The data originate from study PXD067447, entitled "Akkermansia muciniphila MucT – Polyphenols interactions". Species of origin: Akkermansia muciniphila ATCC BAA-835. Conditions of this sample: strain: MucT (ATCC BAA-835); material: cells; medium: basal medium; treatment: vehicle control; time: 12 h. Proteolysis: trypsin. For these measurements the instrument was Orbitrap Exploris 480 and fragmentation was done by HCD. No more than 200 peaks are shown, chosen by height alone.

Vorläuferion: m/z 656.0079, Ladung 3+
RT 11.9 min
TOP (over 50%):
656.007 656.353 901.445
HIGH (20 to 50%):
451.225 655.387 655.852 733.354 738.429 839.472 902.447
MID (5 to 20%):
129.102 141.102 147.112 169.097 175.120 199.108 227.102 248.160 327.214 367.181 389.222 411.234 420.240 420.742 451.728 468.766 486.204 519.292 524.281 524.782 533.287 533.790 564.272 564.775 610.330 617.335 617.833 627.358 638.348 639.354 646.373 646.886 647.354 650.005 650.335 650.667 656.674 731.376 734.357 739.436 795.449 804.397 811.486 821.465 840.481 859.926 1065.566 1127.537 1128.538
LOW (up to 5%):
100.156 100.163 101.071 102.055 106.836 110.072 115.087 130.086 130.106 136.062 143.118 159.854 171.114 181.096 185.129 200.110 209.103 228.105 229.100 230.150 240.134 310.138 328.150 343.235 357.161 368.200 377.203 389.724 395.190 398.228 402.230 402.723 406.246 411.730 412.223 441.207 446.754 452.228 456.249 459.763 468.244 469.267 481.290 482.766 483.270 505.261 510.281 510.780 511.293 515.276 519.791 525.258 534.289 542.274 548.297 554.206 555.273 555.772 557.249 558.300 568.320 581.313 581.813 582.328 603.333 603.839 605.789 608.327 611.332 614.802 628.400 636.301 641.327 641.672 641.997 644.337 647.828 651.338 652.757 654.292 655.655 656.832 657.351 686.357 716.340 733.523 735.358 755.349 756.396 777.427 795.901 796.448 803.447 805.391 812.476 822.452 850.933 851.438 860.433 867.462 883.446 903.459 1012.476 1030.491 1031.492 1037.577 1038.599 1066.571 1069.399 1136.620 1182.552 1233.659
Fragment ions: y1 at 147.11, y2 at 248.16, y3 at 377.20, y4 at 505.26, y5 at 636.30, y6 at 733.35, y6(2+) at 367.18, y7 at 804.40, y8 at 901.45, y8(2+) at 451.23, y9 at 1030.49, y10 at 1127.54, y10(2+) at 564.27, y11(2+) at 614.80, b2 at 171.11, b3 at 327.21, b5 at 481.29, b6 at 610.33, b7 at 738.43, b8 at 839.47, b8(2+) at 420.24, b9(2+) at 468.77, b10 at 1065.57, b10(2+) at 533.29, b11(2+) at 581.81, b12 at 1233.66, b12(2+) at 617.34, b14(2+) at 731.38, b16(2+) at 859.93, y1-18 at 129.10, y1-17 at 130.09, y2-18 at 230.15, y5-17(2+) at 310.14, y9-18 at 1012.48, y10-18(2+) at 555.27, y11-18(2+) at 605.79, b8-18 at 821.47, b8-17 at 822.45, b8-18(2+) at 411.23, b8-17(2+) at 411.73, b9-18(2+) at 459.76, b10-18(2+) at 524.28, b12-18(2+) at 608.33, a2 at 143.12, a10 at 1037.58, parent-18(3+) at 650.01, parent(3+) at 656.01, int. PA-28 at 141.10, int. PA at 169.10, int. TP-18 at 181.10, int. TP at 199.11, int. PE at 227.10, int. PM at 229.10, int. TPE at 328.15, int. PMQ at 357.16, int. PEPA at 395.19, int. PMQE at 486.20, int. PAPMQE at 654.29, imm(Q) at 101.07, imm(E) at 102.06, y1-18 isotope at 130.11, int. TP isotope at 200.11, int. PE isotope at 228.11, b8(2+) isotope at 420.74, y8(2+) isotope at 451.73, y8(2+) 2nd isotope at 452.23, b9(2+) isotope at 469.27, b10-18(2+) isotope at 524.78, b10(2+) isotope at 533.79, b10(2+) 2nd isotope at 534.29, y10-18(2+) isotope at 555.77, y10(2+) isotope at 564.78, b6 isotope at 611.33, b12(2+) isotope at 617.83, parent-18(3+) isotope at 650.34, parent-18(3+) 2nd isotope at 650.67, y6 isotope at 734.36, y6 2nd isotope at 735.36, b7 isotope at 739.44, b8 isotope at 840.48, b16(2+) isotope at 860.43, y8 isotope at 902.45, y9 isotope at 1031.49, b10 isotope at 1066.57, y10 isotope at 1128.54
Rank 1: GLRPGEKTPEPAPMQETK, probability 0.99
Mods: none | Chemical formula: C84H140N24O28S | Error: +1.5 ppm | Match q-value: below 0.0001 | Protein's organism: Akkermansia muciniphila | Residues the ladder does not order: G1-L2, P4-G5